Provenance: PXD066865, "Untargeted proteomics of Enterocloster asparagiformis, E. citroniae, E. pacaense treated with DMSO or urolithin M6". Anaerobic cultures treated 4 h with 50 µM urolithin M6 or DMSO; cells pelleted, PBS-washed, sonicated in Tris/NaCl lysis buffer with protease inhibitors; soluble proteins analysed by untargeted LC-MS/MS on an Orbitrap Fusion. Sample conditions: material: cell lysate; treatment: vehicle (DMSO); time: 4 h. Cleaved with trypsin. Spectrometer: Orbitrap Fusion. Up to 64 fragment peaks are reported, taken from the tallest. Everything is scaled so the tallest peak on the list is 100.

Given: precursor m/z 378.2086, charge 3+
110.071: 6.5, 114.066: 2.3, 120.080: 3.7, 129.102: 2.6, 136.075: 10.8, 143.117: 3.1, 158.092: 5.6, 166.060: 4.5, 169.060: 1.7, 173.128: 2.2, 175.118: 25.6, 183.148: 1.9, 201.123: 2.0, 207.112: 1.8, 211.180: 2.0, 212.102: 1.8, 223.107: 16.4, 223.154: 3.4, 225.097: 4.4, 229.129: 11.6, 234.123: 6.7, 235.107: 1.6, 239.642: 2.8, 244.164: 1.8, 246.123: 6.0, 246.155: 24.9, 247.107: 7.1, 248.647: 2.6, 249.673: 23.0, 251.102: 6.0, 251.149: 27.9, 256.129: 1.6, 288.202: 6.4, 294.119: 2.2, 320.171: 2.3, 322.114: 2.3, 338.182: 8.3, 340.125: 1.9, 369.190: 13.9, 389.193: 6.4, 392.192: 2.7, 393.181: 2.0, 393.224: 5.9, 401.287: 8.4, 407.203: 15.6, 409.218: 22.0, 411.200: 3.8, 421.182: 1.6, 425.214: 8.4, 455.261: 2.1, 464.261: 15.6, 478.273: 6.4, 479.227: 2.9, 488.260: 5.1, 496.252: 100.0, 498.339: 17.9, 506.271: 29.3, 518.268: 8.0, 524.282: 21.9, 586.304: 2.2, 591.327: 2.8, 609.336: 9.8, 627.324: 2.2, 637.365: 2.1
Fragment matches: {"175.118": "y1 +R", "246.155": "y2 +A", "409.218": "y3 +Y", "496.252": "y4 +S", "609.336": "y5 +I", "251.149": "b2 +LH", "338.182": "b3 +S", "425.214": "b4 +S", "524.282": "b5 +V", "637.365": "b6 +I", "158.092": "y1-NH3", "229.129": "y2-NH3", "392.192": "y3-NH3", "479.227": "y4-NH3", "591.327": "y5-H2O", "320.171": "b3-H2O", "407.203": "b4-H2O", "506.271": "b5-H2O", "223.154": "a2", "173.128": "IS-CO internal", "201.123": "IS internal", "207.112": "YA-CO internal", "223.107": "SY-CO internal", "225.097": "HS internal", "235.107": "YA internal", "251.102": "SY internal", "411.200": "HSSV internal", "110.071": "immonium H", "136.075": "immonium Y"}
First choice: LHSSVISYAR (99%)
Precursor error: +0.3 ppm
Explained intensity: 67%
Backbone bonds with an ion: 8 of 9
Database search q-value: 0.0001
Precursor neutral mass: 1131.604 Da